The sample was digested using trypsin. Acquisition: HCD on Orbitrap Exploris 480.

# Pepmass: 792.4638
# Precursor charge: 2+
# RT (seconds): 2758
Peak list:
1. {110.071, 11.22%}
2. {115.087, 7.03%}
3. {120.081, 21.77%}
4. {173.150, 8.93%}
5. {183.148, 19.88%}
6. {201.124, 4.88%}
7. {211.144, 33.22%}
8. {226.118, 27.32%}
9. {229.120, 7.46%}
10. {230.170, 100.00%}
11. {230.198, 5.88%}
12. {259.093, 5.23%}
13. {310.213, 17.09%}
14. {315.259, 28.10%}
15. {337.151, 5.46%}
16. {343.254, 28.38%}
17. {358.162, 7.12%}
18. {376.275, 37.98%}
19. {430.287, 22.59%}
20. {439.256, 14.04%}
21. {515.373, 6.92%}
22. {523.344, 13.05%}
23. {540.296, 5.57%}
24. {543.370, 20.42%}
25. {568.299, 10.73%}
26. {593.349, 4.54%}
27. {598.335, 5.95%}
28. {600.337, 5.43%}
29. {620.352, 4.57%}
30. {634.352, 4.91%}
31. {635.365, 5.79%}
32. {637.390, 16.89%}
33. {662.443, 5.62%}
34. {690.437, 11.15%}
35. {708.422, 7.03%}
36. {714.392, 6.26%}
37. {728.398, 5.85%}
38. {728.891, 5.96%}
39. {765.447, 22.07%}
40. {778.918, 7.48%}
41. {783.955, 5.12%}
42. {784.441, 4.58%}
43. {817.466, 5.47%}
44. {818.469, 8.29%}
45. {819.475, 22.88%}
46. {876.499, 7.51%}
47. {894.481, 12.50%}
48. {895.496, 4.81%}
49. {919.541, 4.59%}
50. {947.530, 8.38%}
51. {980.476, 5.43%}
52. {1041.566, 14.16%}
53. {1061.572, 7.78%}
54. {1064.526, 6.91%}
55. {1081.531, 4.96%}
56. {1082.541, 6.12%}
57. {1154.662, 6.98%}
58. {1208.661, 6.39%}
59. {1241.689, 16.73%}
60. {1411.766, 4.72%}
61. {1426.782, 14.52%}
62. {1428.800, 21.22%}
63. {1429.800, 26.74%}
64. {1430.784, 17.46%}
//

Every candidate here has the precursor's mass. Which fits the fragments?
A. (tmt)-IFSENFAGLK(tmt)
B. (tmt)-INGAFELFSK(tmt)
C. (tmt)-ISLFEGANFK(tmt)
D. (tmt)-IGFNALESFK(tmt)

Option: C; peptide: (tmt)-ISLFEGANFK(tmt). Matched b and y ions per candidate: 4 for A, 4 for B, 18 for C and 6 for D.

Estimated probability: 99%
Annotation:
imm F 120.081
SL internal 201.124
intact tag 230.170
a1 315.259
b1 343.254
y1 376.275
b2 430.287
a3 515.373
y2 523.344
b3 543.370
y3-NH3 620.352
y3 637.390
a4 662.443
b4 690.437
y4 708.422
y5 765.447
precursor-NH3(2+) 783.955
b5 819.475
b6 876.499
y6 894.481
a7 919.541
b7 947.530
y7 1041.566
b8 1061.572
y8 1154.662
b9 1208.661
y9 1241.689